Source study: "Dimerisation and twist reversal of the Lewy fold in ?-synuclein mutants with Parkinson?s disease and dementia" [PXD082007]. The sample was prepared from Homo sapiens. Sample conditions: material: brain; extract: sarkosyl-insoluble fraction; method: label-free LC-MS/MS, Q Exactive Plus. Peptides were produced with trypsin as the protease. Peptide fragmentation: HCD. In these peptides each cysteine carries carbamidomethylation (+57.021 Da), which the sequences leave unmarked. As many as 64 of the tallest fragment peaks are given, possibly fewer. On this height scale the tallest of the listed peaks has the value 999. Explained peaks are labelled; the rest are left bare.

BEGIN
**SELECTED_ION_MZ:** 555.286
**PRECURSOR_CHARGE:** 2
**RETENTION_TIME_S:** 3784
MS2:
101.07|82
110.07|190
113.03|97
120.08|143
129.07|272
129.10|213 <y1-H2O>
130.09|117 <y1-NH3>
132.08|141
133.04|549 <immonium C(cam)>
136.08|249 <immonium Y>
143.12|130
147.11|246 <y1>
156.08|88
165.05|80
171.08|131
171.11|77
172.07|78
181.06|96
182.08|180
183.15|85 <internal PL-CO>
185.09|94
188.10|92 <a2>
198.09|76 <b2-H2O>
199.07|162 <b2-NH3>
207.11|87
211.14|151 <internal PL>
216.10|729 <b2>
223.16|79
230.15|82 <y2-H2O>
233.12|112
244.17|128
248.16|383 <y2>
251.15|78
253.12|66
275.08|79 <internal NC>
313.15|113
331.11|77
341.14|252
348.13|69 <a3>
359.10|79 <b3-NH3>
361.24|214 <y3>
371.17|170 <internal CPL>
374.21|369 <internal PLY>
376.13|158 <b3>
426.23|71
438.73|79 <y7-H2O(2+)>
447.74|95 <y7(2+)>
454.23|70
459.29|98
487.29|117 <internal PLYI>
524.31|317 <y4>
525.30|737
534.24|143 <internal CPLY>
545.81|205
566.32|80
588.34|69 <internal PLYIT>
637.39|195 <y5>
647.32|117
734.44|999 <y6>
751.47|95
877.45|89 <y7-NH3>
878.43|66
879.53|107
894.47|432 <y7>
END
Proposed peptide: TNCPLYITK
Estimated confidence: confident, 99%
Elemental formula: C49H80N12O15S; Calculated mass: 1108.5587 Da; Bonds covered: 7 of 8; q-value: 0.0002; Protein's organism: Homo sapiens; Measured neutral mass: 1108.557 Da; Termini: one end was not made by the enzyme; Stretches of unproven order: T1-N2